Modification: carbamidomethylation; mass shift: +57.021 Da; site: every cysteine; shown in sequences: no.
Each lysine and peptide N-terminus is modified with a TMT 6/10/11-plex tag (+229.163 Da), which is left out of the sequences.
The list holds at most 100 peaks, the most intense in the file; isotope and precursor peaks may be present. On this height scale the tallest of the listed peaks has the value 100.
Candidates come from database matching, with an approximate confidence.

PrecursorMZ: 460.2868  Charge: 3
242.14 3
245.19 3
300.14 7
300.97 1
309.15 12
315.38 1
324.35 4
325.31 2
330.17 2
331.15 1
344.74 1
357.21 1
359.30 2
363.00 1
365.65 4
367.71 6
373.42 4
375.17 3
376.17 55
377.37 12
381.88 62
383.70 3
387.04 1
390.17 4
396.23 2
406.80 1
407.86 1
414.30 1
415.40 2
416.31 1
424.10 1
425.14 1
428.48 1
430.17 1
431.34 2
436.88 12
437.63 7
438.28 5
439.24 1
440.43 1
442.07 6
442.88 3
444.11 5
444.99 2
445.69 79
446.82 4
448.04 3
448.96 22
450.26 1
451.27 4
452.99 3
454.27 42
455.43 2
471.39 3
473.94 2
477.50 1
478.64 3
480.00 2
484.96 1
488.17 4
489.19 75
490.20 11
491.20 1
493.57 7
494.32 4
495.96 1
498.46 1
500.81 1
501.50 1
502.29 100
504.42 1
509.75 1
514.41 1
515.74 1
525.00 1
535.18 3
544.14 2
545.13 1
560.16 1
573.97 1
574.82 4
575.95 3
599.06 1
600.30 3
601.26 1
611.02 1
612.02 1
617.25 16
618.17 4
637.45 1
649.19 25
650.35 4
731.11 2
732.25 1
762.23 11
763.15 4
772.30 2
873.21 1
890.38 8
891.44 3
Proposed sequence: FISANQLK
ID confidence: fairly confident
Alternatives: -
Molecular formula: C58[13C]8H109N13[15N]2O16 | Backbone bonds with an ion: 3 of 7 | Residues whose order the peaks leave open: F1-N5
Fragment annotation: y3 2+ 309.15, y1 376.17, b5 2+ 381.88, b6-H2O 2+ or y6-NH3 2+ 436.88, b6 2+ or y6 2+ 445.69, parent-H2O 3+ 454.27, y2 489.19, b7 2+ or y7 2+ 502.29, y3-NH3 600.30, y3-NH3 M+1 601.26, y3 617.25, y3 M+1 618.17, b5 762.23, b5 M+1 763.15, b6 890.38, b6 M+1 891.44

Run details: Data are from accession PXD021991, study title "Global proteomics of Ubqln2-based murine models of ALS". The study's record names Homo sapiens and Mus musculus. The sample: material: hippocampus; tmt channels: Ubqln2 knockout and wild type littermates mixed; method: TMT10-plex SPS-MS3, Orbitrap Fusion; fraction: 8. The digesting enzyme was trypsin. Acquired with CID fragmentation. The fragment scans are low resolution (about ±0.5 m/z).